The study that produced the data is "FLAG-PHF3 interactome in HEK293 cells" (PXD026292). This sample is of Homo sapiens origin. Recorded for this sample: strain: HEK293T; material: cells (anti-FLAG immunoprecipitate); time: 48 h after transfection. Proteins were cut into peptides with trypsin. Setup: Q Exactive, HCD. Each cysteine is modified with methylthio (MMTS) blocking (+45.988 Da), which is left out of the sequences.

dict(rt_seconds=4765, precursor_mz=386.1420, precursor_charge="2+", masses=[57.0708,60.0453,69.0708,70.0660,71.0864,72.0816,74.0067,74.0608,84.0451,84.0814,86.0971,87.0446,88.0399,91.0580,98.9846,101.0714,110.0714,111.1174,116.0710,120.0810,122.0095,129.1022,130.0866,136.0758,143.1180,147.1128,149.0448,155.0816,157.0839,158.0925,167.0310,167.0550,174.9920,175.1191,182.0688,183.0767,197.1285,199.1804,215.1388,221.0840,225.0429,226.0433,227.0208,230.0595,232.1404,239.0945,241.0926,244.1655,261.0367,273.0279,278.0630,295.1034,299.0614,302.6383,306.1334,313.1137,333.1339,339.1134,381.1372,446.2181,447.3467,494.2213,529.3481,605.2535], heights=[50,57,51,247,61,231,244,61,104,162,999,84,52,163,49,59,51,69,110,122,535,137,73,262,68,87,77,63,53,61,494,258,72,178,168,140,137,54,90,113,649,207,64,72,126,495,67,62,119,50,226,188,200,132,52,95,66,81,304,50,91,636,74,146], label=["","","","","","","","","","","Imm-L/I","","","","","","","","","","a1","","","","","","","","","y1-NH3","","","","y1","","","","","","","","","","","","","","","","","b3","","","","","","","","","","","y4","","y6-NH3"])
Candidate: CAGCGIR
How sure: possible, 50%